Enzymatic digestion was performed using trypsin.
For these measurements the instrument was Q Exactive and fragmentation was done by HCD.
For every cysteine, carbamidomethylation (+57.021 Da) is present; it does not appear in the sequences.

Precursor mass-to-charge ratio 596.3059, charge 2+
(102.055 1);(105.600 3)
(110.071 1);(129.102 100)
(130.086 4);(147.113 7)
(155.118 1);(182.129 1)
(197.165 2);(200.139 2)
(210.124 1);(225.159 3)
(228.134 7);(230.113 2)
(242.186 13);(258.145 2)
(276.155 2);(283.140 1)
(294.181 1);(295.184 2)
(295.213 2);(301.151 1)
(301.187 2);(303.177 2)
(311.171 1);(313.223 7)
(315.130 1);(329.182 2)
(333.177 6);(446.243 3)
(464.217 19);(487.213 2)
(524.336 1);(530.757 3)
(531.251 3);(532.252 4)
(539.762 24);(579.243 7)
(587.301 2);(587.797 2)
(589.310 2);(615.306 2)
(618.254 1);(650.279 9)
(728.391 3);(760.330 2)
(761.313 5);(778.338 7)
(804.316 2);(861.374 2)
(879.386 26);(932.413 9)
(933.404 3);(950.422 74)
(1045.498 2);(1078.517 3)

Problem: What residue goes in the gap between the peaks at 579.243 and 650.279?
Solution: They sit 71.036 apart, and that matches alanine (A) (residue mass 71.037).

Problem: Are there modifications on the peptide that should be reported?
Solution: No, there is none to report.

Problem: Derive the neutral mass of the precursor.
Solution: (m/z − 1.00728) × 2 = 1190.597 Da.

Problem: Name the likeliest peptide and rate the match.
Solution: LKATQADMGEK, probability 99%

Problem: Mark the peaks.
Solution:
102.06  immonium E
129.10  y1-H2O
130.09  y1-NH3
147.11  y1
200.14  KA internal
225.16  b2-NH3
230.11  TQ internal
242.19  b2
258.15  y2-H2O
276.16  y2
283.14  ATQ-H2O internal
295.21  b3-H2O
301.15  ATQ internal
301.19  KAT internal
313.22  b3
315.13  QAD internal
333.18  y3
464.22  y4
530.76  y10-H2O²⁺
531.25  y10-NH3²⁺
539.76  y10²⁺
579.24  y5
587.30  prec-H2O²⁺
587.80  prec-NH3²⁺
650.28  y6
728.39  b7
760.33  y7-H2O
761.31  y7-NH3
778.34  y7
861.37  y8-H2O
879.39  y8
932.41  y9-H2O
933.40  y9-NH3
950.42  y9
1045.50  b10
1078.52  y10